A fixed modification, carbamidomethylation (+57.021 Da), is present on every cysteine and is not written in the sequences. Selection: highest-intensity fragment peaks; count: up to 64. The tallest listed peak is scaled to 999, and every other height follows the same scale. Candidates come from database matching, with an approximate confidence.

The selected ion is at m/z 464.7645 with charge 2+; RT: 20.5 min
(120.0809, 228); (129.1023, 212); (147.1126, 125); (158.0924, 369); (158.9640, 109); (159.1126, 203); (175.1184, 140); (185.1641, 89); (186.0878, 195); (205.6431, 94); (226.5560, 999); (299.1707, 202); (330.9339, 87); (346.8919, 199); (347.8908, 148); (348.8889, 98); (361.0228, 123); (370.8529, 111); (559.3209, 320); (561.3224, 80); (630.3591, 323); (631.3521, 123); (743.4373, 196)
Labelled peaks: a2 (158.0924), y6 (630.3591), y5 (559.3209), b3 (299.1707), y7 (743.4373), b2 (186.0878), y1 (175.1184)
Shortlist:
1) NALAPSTVR: 99%
Modified residues: none; Calculated mass: 927.5138 Da; Bond coverage: 4 of 8; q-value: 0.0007; Protein match: Protein MON2 homolog (FOMPIDRAFT_63021, S8DQ94); Residues: 810-818; Precursor neutral mass: 927.514 Da

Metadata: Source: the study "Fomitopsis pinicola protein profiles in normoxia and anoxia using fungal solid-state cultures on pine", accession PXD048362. Sample source (organism): Fomitopsis pinicola. Proteolysis: trypsin. Spectra were acquired on Orbitrap Exploris 480.